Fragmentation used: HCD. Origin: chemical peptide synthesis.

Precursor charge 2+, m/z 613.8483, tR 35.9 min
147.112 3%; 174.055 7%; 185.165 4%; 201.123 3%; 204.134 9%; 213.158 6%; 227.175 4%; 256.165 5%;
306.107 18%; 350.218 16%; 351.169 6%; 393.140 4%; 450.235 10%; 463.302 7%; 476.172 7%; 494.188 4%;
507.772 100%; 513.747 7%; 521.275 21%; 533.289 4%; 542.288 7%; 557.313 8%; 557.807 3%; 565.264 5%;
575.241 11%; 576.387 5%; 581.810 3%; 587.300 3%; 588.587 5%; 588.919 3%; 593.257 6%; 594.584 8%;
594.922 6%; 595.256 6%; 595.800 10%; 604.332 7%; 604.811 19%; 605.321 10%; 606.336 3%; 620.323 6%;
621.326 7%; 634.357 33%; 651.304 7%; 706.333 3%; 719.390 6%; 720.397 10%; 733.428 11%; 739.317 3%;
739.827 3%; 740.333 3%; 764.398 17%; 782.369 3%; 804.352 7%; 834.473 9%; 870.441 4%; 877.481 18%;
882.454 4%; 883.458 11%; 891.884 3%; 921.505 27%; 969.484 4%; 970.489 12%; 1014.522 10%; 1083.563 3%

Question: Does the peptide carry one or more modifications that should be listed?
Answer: No, none to report.

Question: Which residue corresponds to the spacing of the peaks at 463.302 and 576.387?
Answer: The gap is 113.085, which matches leucine or isoleucine (L/I), residue mass 113.084.

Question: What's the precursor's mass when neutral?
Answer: 1225.682 Da, where the mass equals 2 times (m/z − 1.00728).

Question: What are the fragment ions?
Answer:
507.77	y9^2
877.48	y8
764.40	y7
350.22	b3
1014.52	y9
557.31	y10^2
463.30	b4
651.30	y6
213.16	b2
576.39	b5
185.17	a2
147.11	y1
201.12	y2-NH3

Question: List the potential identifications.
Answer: IVHILNMTSAK (confidence 99%)

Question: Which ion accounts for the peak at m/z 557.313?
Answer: m/z 557.313 is assigned as y10^2, that is, the last 10 residues (VHILNMTSAK), charge 2+.

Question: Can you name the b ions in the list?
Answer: b2, b3, b4 and b5.

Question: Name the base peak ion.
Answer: Assignment for m/z 507.772: y9^2, i.e. the last 9 residues (HILNMTSAK), charge 2+.

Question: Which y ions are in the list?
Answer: y1, y6, y7, y8, y9 and y10.